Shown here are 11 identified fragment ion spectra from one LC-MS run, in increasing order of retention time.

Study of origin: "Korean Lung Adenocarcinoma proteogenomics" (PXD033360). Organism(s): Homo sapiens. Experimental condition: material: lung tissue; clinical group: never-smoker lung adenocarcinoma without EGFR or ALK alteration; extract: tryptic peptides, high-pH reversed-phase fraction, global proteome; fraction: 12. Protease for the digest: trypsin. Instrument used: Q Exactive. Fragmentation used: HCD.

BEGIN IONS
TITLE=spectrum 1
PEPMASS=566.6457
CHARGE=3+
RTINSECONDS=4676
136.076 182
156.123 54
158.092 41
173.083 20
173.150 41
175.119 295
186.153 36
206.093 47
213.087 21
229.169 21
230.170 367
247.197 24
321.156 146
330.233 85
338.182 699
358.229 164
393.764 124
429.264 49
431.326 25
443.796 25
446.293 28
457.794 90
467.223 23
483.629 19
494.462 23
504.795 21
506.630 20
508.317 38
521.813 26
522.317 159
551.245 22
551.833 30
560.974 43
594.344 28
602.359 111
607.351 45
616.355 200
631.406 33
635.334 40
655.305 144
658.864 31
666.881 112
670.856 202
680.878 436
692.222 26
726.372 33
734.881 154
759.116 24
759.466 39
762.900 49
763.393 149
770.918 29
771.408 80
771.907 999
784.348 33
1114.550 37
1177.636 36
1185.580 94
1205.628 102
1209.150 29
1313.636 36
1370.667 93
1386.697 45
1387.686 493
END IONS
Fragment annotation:
m/z 175.119: y_1
m/z 338.182: y_2
m/z 467.223: y_3
m/z 655.305: y_5
m/z 784.348: y_6
m/z 635.334: y_8^2
m/z 670.856: y_9^2
m/z 358.229: b_1
m/z 429.264: b_2
m/z 393.764: b_3^2
m/z 457.794: b_4^2
m/z 522.317: b_5^2
m/z 616.355: b_7^2
m/z 680.878: b_8^2
m/z 158.092: y_1-NH3
m/z 321.156: y_2-NH3
m/z 551.245: y_4-NH3
m/z 607.351: b_7-H2O^2
m/z 330.233: a_1
m/z 560.974: prec-NH3^3
m/z 136.076: immonium Y
m/z 230.170: tag ion
ID: [TMT6plex]-QAK[TMT6plex]QESTEYR (0.99)
Calculated monoisotopic mass: 1696.9150 Da; Precursor error: +0.2 ppm; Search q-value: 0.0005; Source protein: Vimentin (VIM, P08670); Order taken from the database: S6-T7

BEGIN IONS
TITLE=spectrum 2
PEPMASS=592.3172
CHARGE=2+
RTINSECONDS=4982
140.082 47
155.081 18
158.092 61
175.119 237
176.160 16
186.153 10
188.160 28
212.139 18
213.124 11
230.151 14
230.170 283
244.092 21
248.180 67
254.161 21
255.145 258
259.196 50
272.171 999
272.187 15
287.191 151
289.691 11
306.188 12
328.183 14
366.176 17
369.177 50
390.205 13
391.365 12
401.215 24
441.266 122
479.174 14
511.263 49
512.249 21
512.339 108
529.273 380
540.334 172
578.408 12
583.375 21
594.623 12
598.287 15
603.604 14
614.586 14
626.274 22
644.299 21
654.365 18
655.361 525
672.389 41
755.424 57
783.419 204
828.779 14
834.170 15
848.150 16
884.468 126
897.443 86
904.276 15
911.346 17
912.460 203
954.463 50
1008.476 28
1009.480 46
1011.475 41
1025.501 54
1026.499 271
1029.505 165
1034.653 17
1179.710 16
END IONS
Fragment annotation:
m/z 175.119: y_1
m/z 272.171: y_2
m/z 401.215: y_3
m/z 529.273: y_4
m/z 644.299: y_5
m/z 897.443: y_8
m/z 287.191: b_1
m/z 441.266: b_3
m/z 540.334: b_4
m/z 655.361: b_5
m/z 783.419: b_6
m/z 912.460: b_7
m/z 158.092: y_1-NH3
m/z 254.161: y_2-H2O
m/z 255.145: y_2-NH3
m/z 511.263: y_4-H2O
m/z 512.249: y_4-NH3
m/z 259.196: a_1
m/z 512.339: a_4
m/z 755.424: a_6
m/z 884.468: a_7
m/z 155.081: int PG
m/z 244.092: int DQ
m/z 369.177: int PGVD
m/z 626.274: int PGVDQE
m/z 230.170: tag ion
ID: [TMT6plex]-GPGVDQEPR (0.99)
Calculated monoisotopic mass: 1182.6196 Da; Precursor error: +0.2 ppm; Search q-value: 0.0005; Source protein: Desmocollin-2 (DSC2, Q02487); Order taken from the database: P2-G3

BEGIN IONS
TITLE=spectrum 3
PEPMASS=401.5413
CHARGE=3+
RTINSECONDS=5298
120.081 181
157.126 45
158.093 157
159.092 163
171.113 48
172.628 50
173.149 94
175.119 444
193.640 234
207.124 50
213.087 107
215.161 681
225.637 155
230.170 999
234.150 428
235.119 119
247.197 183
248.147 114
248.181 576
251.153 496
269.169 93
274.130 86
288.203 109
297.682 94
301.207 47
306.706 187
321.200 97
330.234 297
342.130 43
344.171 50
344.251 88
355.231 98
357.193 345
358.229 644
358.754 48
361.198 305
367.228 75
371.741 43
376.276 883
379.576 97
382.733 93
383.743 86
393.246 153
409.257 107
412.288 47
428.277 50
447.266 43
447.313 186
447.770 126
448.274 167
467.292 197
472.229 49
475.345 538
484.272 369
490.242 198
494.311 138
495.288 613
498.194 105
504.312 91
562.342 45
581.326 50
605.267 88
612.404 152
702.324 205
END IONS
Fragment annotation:
m/z 175.119: y_1
m/z 361.198: y_2
m/z 490.242: y_3
m/z 605.267: y_4
m/z 702.324: y_5
m/z 193.640: b_1^2
m/z 251.153: b_2^2
m/z 357.193: b_4^2
m/z 158.093: y_1-NH3
m/z 344.171: y_2-NH3
m/z 472.229: y_3-H2O
m/z 484.272: b_2-NH3
m/z 581.326: b_3-NH3
m/z 342.130: int PDE
m/z 159.092: immonium W
m/z 230.170: tag ion
ID: [TMT6plex]-RDPDEWR (0.99)
Calculated monoisotopic mass: 1201.6043 Da; Precursor error: -1.8 ppm; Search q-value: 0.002; Source protein: Vesicle transport protein USE1 (USE1, Q9NZ43); Order taken from the database: none

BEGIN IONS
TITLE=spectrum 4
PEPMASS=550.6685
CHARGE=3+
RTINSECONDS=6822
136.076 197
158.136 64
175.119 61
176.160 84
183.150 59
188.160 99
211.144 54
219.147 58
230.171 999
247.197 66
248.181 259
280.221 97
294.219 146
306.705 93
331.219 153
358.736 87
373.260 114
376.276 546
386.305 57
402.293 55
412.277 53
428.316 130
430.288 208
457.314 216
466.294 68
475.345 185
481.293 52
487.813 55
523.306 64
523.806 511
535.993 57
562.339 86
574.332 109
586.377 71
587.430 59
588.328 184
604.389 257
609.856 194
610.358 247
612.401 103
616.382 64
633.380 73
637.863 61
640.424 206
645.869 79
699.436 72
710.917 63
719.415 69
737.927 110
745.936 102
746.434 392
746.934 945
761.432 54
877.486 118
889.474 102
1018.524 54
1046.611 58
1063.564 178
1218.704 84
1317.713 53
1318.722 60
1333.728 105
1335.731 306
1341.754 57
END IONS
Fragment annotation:
m/z 376.276: y_1
m/z 475.345: y_2
m/z 604.389: y_3
m/z 719.415: y_4
m/z 877.486: y_6
m/z 1063.564: y_7
m/z 587.430: b_1
m/z 294.219: b_1^2
m/z 466.294: b_4^2
m/z 1046.611: b_5
m/z 523.806: b_5^2
m/z 588.328: b_6^2
m/z 637.863: b_7^2
m/z 586.377: y_3-H2O
m/z 230.171: tag ion
ID: [TMT6plex]-K[TMT6plex]WGTDEVK[TMT6plex] (0.99)
Calculated monoisotopic mass: 1648.9757 Da; Precursor error: +4.8 ppm; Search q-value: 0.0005; Source protein: Annexin A4 (ANXA4, P09525); Order taken from the database: G3-T4

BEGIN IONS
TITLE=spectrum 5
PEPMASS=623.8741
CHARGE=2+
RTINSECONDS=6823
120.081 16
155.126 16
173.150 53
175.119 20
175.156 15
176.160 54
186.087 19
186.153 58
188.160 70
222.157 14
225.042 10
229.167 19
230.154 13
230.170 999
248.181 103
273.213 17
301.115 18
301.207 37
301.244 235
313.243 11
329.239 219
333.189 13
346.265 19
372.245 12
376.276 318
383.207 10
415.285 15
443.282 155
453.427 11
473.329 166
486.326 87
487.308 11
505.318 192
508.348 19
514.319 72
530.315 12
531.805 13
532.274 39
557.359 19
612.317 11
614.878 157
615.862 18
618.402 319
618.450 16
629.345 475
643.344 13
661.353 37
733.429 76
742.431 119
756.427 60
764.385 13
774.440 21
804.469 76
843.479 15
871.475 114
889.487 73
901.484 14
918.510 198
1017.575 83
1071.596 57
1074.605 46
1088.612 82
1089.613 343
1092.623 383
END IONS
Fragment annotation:
m/z 376.276: y_1
m/z 505.318: y_2
m/z 618.402: y_3
m/z 733.429: y_4
m/z 804.469: y_5
m/z 918.510: y_6
m/z 329.239: b_1
m/z 443.282: b_2
m/z 514.319: b_3
m/z 629.345: b_4
m/z 742.431: b_5
m/z 871.475: b_6
m/z 487.308: y_2-H2O
m/z 901.484: y_6-NH3
m/z 612.317: b_4-NH3
m/z 301.244: a_1
m/z 415.285: a_2
m/z 486.326: a_3
m/z 843.479: a_6
m/z 186.087: int NA
m/z 301.115: int NAD
m/z 230.170: tag ion
ID: [TMT6plex]-VNADIEK[TMT6plex] (0.99)
Calculated monoisotopic mass: 1245.7334 Da; Precursor error: +0.2 ppm; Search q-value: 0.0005; Source protein: Sterol-4-alpha-carboxylate 3-dehydrogenase, decarboxylating (NSDHL, Q15738); Order taken from the database: none

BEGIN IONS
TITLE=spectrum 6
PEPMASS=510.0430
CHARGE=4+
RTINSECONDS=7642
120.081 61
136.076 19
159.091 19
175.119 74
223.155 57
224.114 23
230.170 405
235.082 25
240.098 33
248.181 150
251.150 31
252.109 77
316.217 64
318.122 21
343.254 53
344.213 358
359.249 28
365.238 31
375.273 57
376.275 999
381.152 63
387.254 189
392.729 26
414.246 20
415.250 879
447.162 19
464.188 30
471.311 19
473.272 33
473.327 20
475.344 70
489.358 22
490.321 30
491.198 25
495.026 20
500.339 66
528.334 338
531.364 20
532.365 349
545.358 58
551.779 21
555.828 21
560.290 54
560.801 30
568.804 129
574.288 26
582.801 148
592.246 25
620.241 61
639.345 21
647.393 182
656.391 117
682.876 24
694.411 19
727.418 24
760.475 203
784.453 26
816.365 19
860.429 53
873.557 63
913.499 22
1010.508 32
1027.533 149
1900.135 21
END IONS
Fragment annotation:
m/z 376.275: y_1
m/z 475.344: y_2
m/z 532.365: y_3
m/z 647.393: y_4
m/z 760.475: y_5
m/z 873.557: y_6
m/z 344.213: b_1
m/z 415.250: b_2
m/z 528.334: b_3
m/z 656.391: b_4
m/z 784.453: b_5
m/z 913.499: b_6
m/z 1027.533: b_7
m/z 582.801: b_8^2
m/z 639.345: b_9^2
m/z 359.249: y_1-NH3
m/z 682.876: y_10-NH3^2
m/z 1010.508: b_7-NH3
m/z 574.288: b_8-NH3^2
m/z 316.217: a_1
m/z 387.254: a_2
m/z 500.339: a_3
m/z 223.155: int HI-CO
m/z 224.114: int NH-CO
m/z 251.150: int HI
m/z 252.109: int NH
m/z 381.152: int ENH
m/z 230.170: tag ion
ID: [TMT6plex]-NALQQENHIIDGVK[TMT6plex] (0.99)
Calculated monoisotopic mass: 2036.1420 Da; Precursor error: +0.4 ppm; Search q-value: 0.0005; Source protein: SRA stem-loop-interacting RNA-binding protein, mitochondrial (SLIRP, Q9GZT3); Order taken from the database: none

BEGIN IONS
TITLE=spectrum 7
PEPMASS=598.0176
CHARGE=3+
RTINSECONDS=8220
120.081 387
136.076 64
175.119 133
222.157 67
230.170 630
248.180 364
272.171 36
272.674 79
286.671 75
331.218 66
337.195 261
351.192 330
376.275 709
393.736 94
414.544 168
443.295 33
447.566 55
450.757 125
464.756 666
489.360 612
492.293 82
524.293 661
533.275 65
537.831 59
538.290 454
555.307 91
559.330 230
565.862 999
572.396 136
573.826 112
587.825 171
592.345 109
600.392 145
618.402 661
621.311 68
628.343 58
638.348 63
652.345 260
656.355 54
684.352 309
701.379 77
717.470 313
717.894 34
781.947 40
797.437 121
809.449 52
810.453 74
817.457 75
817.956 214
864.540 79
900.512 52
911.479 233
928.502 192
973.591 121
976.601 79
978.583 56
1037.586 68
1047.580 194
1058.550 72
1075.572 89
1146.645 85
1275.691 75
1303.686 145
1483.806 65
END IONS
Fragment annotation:
m/z 376.275: y_1
m/z 489.360: y_2
m/z 618.402: y_3
m/z 717.470: y_4
m/z 864.540: y_5
m/z 978.583: y_6
m/z 443.295: b_2
m/z 286.671: b_3^2
m/z 701.379: b_4
m/z 351.192: b_4^2
m/z 928.502: b_6
m/z 464.756: b_6^2
m/z 1075.572: b_7
m/z 538.290: b_7^2
m/z 587.825: b_8^2
m/z 1303.686: b_9
m/z 652.345: b_9^2
m/z 600.392: y_3-H2O
m/z 555.307: b_3-NH3
m/z 684.352: b_4-NH3
m/z 797.437: b_5-NH3
m/z 911.479: b_6-NH3
m/z 1058.550: b_7-NH3
m/z 900.512: a_6
m/z 1047.580: a_7
m/z 1275.691: a_9
m/z 592.345: prec-NH3^3
m/z 120.081: immonium F
m/z 230.170: tag ion
ID: [TMT6plex]-GREEINFVEIK[TMT6plex] (0.99)
Calculated monoisotopic mass: 1791.0296 Da; Precursor error: +0.7 ppm; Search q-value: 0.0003; Source protein: Proline-rich protein PRCC (PRCC, Q92733); Order taken from the database: G1-R2

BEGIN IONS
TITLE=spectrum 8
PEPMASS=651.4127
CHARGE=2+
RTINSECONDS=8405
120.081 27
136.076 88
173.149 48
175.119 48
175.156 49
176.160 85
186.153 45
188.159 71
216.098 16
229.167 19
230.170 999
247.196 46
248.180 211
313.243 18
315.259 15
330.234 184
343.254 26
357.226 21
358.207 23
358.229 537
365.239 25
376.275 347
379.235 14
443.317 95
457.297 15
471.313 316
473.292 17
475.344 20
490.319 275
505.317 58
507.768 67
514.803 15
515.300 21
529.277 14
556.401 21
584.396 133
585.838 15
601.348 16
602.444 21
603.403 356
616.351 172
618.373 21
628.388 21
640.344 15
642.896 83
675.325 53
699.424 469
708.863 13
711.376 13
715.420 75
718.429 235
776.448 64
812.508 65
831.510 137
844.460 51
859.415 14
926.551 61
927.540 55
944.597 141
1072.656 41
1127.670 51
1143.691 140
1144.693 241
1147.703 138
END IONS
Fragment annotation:
m/z 376.275: y_1
m/z 490.319: y_2
m/z 603.403: y_3
m/z 718.429: y_4
m/z 831.510: y_5
m/z 944.597: y_6
m/z 358.229: b_1
m/z 471.313: b_2
m/z 584.396: b_3
m/z 699.424: b_4
m/z 812.508: b_5
m/z 926.551: b_6
m/z 473.292: y_2-NH3
m/z 330.234: a_1
m/z 443.317: a_2
m/z 556.401: a_3
m/z 642.896: prec-NH3^2
m/z 230.170: tag ion
ID: [TMT6plex]-QLIDINK[TMT6plex] (0.99)
Calculated monoisotopic mass: 1300.8120 Da; Precursor error: -0.9 ppm; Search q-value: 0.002; Source protein: Protein diaphanous homolog 2 (DIAPH2, O60879); Order taken from the database: none

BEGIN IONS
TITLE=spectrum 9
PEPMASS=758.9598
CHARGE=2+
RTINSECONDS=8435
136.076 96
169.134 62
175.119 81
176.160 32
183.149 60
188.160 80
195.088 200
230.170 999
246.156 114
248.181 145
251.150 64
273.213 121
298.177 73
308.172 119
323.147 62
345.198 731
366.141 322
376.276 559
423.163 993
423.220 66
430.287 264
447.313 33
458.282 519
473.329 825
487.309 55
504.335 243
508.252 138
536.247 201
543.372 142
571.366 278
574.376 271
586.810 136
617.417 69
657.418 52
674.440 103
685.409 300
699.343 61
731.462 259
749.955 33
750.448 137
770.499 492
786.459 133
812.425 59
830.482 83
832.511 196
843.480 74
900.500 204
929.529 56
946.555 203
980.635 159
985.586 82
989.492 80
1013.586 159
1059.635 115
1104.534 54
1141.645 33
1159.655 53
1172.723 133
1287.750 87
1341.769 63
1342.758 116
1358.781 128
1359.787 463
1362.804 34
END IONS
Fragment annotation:
m/z 376.276: y_1
m/z 504.335: y_2
m/z 617.417: y_3
m/z 674.440: y_4
m/z 731.462: y_5
m/z 832.511: y_6
m/z 946.555: y_7
m/z 1059.635: y_8
m/z 1172.723: y_9
m/z 345.198: b_1
m/z 458.282: b_2
m/z 571.366: b_3
m/z 685.409: b_4
m/z 786.459: b_5
m/z 843.480: b_6
m/z 900.500: b_7
m/z 1013.586: b_8
m/z 1141.645: b_9
m/z 487.309: y_2-NH3
m/z 657.418: y_4-NH3
m/z 929.529: y_7-NH3
m/z 430.287: a_2
m/z 543.372: a_3
m/z 985.586: a_8
m/z 749.955: prec-H2O^2
m/z 750.448: prec-NH3^2
m/z 230.170: tag ion
ID: [TMT6plex]-DLLNTGGIQK[TMT6plex] (0.99)
Calculated monoisotopic mass: 1515.9026 Da; Precursor error: +1.6 ppm; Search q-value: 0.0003; Source protein: Plakophilin-2 (PKP2, Q99959); Order taken from the database: none

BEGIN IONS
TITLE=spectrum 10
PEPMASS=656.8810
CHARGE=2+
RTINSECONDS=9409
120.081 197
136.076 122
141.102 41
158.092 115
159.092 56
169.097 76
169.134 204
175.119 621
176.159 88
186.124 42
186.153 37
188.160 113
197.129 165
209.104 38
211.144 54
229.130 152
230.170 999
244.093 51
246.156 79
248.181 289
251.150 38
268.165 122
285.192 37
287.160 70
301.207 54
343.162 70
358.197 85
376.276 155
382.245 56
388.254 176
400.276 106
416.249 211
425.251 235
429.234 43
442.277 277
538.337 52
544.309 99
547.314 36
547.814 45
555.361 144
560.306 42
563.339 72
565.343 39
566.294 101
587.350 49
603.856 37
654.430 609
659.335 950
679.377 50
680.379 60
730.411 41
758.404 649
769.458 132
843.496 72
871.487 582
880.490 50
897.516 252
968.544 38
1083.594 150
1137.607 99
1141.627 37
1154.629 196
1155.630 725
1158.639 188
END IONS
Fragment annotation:
m/z 175.119: y_1
m/z 246.156: y_2
m/z 442.277: y_4
m/z 555.361: y_5
m/z 654.430: y_6
m/z 769.458: y_7
m/z 897.516: y_8
m/z 416.249: b_1
m/z 544.309: b_2
m/z 659.335: b_3
m/z 758.404: b_4
m/z 871.487: b_5
m/z 968.544: b_6
m/z 158.092: y_1-NH3
m/z 229.130: y_2-NH3
m/z 425.251: y_4-NH3
m/z 538.337: y_5-NH3
m/z 880.490: y_8-NH3
m/z 388.254: a_1
m/z 730.411: a_4
m/z 843.496: a_5
m/z 169.134: int PV-CO
m/z 197.129: int PV
m/z 211.144: int LP
m/z 244.093: int QD
m/z 268.165: int PVA
m/z 343.162: int QDV
m/z 159.092: immonium W
m/z 230.170: tag ion
ID: [TMT6plex]-WQDVLPVAR (0.99)
Calculated monoisotopic mass: 1311.7502 Da; Precursor error: -2.1 ppm; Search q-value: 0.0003; Source protein: Tetratricopeptide repeat protein 38 (TTC38, Q5R3I4); Order taken from the database: none

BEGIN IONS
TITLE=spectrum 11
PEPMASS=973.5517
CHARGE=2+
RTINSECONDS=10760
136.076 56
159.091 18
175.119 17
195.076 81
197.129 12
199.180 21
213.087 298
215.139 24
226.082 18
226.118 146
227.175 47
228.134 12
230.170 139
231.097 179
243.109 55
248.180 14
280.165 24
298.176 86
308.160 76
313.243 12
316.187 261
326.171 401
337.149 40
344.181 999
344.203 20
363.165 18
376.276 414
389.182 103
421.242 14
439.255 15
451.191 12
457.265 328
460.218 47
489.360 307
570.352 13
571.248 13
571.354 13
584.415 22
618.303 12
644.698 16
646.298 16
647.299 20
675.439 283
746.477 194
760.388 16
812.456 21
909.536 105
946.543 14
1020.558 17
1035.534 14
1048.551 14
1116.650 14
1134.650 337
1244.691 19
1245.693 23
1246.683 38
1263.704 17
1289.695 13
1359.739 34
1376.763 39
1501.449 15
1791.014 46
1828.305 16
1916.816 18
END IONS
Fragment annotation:
m/z 376.276: y_1
m/z 489.360: y_2
m/z 675.439: y_3
m/z 746.477: y_4
m/z 909.536: y_5
m/z 1134.650: y_7
m/z 1376.763: y_9
m/z 231.097: b_2
m/z 344.181: b_3
m/z 457.265: b_4
m/z 570.352: b_5
m/z 812.456: b_7
m/z 1245.693: y_8-NH3
m/z 213.087: b_2-H2O
m/z 326.171: b_3-H2O
m/z 439.255: b_4-H2O
m/z 316.187: a_3
m/z 197.129: int TL-H2O
m/z 199.180: int LL-CO
m/z 215.139: int TL
m/z 226.118: int QP
m/z 227.175: int LL
m/z 228.134: int IN
m/z 243.109: int NQ
m/z 363.165: int QYA
m/z 389.182: int PQY
m/z 460.218: int PQYA
m/z 646.298: int PQYAW
m/z 136.076: immonium Y
m/z 159.091: immonium W
m/z 230.170: tag ion
ID: [Acetyl]-STLLINQPQYAWLK[TMT6plex] (0.99)
Calculated monoisotopic mass: 1945.0876 Da; Precursor error: +0.6 ppm; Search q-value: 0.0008; Source protein: Alpha-aminoadipic semialdehyde dehydrogenase (ALDH7A1, P49419); Order taken from the database: S1-T2, N6-Q7, P8-Q9